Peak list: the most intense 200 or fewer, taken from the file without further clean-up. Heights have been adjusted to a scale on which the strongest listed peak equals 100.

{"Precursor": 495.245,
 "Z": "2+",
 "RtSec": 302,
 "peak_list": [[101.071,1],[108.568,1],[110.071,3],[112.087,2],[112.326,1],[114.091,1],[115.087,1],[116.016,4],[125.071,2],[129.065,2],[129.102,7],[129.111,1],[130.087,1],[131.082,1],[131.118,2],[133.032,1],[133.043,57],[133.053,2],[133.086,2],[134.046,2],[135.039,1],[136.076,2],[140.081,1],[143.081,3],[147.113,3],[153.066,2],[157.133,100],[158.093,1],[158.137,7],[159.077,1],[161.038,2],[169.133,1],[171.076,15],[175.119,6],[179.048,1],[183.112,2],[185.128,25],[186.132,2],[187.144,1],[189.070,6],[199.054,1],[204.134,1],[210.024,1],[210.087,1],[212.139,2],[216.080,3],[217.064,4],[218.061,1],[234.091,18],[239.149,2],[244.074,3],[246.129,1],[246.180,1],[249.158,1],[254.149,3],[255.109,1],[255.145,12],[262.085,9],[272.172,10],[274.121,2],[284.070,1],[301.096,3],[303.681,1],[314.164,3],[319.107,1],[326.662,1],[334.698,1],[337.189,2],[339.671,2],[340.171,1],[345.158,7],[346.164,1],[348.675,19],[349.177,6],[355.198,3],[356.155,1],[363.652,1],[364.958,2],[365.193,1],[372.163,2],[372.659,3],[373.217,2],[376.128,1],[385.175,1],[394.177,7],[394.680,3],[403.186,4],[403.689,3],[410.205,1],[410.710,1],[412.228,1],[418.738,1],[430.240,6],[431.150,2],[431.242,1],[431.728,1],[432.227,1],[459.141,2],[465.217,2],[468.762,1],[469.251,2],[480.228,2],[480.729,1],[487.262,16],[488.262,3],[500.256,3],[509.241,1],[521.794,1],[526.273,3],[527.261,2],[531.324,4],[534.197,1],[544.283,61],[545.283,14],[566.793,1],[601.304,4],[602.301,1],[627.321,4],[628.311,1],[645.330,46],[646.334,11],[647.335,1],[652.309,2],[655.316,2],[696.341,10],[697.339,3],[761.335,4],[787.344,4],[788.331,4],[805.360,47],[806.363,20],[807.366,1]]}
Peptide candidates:
1. AIC[Carbamidomethyl]TGGGTPR (confidence 0.99)
Formula: C39H68N14O14S
Calculated monoisotopic mass: 988.4760 Da
Intensity explained: 73%
Bonds covered: 8 of 9
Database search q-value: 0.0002
Source protein: Ribonuclease-like 3 (LOC106604501, A0A1S3RS25)
Protein positions: 80-89
Taxon: Salmo salar
Annotated peaks: 112.087 = Imm-R-NH3, 131.082 = int. TG-CO, 133.043 = Imm-C(cam), 134.046 = Imm-C(cam) isotope, 157.133 = a2, 158.093 = y1-NH3, 158.137 = a2 isotope, 159.077 = int. TG, 175.119 = y1, 185.128 = b2, 186.132 = b2 isotope, 234.091 = int. C[Carbamidomethyl]T-CO, 244.074 = int. C[Carbamidomethyl]T-H2O, 246.129 = int. IC[Carbamidomethyl]-CO, 255.145 = y2-NH3, 262.085 = int. C[Carbamidomethyl]T, 272.172 = y2, 274.121 = int. IC[Carbamidomethyl], 301.096 = int. C[Carbamidomethyl]TG-H2O, 314.164 = y7-H2O++, 319.107 = int. C[Carbamidomethyl]TG, 345.158 = b3, 346.164 = b3 isotope, 373.217 = y3, 376.128 = int. C[Carbamidomethyl]TGG, 394.177 = y8-H2O++, 394.680 = y8-H2O++ isotope, 403.186 = y8++, 403.689 = y8++ isotope, 412.228 = y4-H2O, 430.240 = y4, 431.242 = y4 isotope, 469.251 = y5-H2O, 487.262 = y5, 488.262 = y5 isotope, 526.273 = y6-H2O, 527.261 = y6-NH3, 544.283 = y6, 545.283 = y6 isotope, 627.321 = y7-H2O, 645.330 = y7, 646.334 = y7 isotope, 647.335 = y7 2nd isotope, 787.344 = y8-H2O, 788.331 = y8-NH3, 805.360 = y8, 806.363 = y8 isotope, 807.366 = y8 2nd isotope

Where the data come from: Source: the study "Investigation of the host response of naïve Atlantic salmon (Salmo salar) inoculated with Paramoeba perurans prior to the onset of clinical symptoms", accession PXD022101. The sample was prepared from Salmo salar. Naive Atlantic salmon were challenged with the amoeba Paramoeba perurans, the cause of amoebic gill disease, and gill and serum were sampled from unchallenged controls and at 2, 3, 4, 7, 9, 11 and 14 days post-inoculation (four fish per timepoint). Label-free proteomics compared each timepoint with naive controls to characterise the early host immune response. This deposit holds serum runs only. Sample details: material: blood serum. The protease used was trypsin. Recorded with HCD fragmentation (instrument: Q Exactive).